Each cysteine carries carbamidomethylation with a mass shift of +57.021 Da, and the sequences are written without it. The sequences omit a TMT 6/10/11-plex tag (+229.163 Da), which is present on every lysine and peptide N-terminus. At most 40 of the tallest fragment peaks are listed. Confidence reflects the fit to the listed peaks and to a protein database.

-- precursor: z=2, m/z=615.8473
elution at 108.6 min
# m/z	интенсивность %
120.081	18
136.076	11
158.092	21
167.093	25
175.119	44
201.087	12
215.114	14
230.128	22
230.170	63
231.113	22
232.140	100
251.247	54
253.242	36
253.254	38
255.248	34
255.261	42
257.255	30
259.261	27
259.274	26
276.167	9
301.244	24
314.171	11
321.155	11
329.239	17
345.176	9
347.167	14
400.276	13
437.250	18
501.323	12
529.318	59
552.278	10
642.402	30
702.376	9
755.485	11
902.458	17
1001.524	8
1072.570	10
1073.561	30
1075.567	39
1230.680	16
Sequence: VAEIIEDGR
Match confidence: very strong, 99%
Competing matches: none found
Modifications: only the fixed ones
Molecular formula: C50[13C]4H92N13[15N]O18
Theoretical neutral mass: 1229.6819 Da
Precursor error: -1.5 ppm
Intensity explained: 47%
Bonds covered: 8 of 8
Stretches of unproven order: none
Identified fragments:
158.092,y1-NH3
175.119,y1
215.114,y2-NH3
230.170,tag ion
232.140,y2
301.244,a1
314.171,int(AEI)
329.239,b1
347.167,y3
400.276,b2
501.323,a3
529.318,b3
642.402,b4
702.376,y6
755.485,b5
902.458,y8
1230.680,parent

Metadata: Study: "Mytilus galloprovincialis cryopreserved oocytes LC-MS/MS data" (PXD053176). Biological source: Mytilus galloprovincialis. Conditions of this sample: material: oocytes; multiplexed conditions: seawater control, DMSO 1.5 M, ethylene glycol 1.5 M, each cryoprotectant with flash freezing or monitored slow freezing; fraction: 1. The proteins were cleaved with trypsin. Note that the instrument was LTQ Orbitrap Elite.